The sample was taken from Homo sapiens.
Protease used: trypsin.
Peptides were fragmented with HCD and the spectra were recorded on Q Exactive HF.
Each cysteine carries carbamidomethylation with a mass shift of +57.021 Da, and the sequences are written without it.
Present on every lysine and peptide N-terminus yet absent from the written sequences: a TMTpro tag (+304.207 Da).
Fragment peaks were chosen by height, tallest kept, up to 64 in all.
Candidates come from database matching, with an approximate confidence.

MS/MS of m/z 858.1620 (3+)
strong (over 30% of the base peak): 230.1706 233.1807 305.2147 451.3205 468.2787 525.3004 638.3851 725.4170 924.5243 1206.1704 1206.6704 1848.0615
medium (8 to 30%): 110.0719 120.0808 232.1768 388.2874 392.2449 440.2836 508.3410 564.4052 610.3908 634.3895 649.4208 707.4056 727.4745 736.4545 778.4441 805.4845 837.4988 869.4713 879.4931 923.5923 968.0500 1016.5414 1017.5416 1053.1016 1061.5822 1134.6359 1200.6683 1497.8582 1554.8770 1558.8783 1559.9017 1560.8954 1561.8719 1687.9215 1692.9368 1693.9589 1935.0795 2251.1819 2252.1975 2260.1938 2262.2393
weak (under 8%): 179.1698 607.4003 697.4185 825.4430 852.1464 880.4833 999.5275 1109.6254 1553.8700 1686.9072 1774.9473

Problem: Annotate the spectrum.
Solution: 725.4170: b4; 468.2787: b1; 638.3851: b3; 451.3205: y1; 924.5243: y14(2+); 305.2147: intact tag; 1848.0615: y14; 525.3004: b2; 923.5923: y5; 1053.1016: y17(2+); 440.2836: a1; 968.0500: y15(2+); 727.4745: y3; 879.4931: b6; 610.3908: a3; 564.4052: y2; 634.3895: y8(2+); 707.4056: b4-H2O; 1935.0795: y15; 1061.5822: b17(2+); 1497.8582: y10; 697.4185: a4; 825.4430: b13(2+)

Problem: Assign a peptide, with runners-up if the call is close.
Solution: YGLSPGPVTESTRPVYLK 0.99